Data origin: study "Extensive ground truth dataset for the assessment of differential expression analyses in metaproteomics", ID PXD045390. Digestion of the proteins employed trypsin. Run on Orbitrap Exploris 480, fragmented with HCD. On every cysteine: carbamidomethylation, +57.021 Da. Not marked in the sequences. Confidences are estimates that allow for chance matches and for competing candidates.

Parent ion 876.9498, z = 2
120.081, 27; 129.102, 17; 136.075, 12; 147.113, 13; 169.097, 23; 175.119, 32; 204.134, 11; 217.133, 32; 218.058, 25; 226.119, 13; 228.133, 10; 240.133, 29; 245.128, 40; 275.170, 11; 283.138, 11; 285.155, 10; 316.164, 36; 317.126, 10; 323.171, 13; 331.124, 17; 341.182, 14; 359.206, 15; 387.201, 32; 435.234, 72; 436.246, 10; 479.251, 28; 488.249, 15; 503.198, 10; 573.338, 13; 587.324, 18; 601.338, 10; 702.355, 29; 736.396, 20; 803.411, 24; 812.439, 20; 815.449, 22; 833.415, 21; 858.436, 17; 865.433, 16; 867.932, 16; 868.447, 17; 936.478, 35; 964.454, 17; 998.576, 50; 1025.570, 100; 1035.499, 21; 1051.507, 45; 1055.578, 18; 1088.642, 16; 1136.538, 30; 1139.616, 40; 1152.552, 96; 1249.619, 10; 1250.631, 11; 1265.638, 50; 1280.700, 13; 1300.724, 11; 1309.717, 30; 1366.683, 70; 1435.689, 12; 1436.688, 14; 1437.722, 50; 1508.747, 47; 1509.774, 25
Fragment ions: 175.119 is y1, 573.338 is y5, 736.396 is y6, 865.433 is y7, 936.478 is y8, 1051.507 is y9, 1152.552 is y10, 1265.638 is y11, 1366.683 is y12, 1437.722 is y13, 1508.747 is y14, 803.411 is y15 2+, 245.128 is b2, 316.164 is b3, 387.201 is b4, 488.249 is b5, 601.338 is b6, 217.133 is a2, 359.206 is a4, 867.932 is precursor-H2O 2+, 169.097 is internal-PA, 240.133 is internal-PAA, 341.182 is internal-PAAT, 120.081 is imm. F, 136.075 is imm. Y
Suggested sequence: FPAATLTDAEYEAVVR 90%
Modifications: none | Chemical formula: C79H121N19O26 | Calculated monoisotopic mass: 1751.8730 Da | Precursor error: +6.9 ppm | Matched intensity: 49% | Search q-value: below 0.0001 | Observed mass: 1751.885 Da | Order taken from the database: E12-V15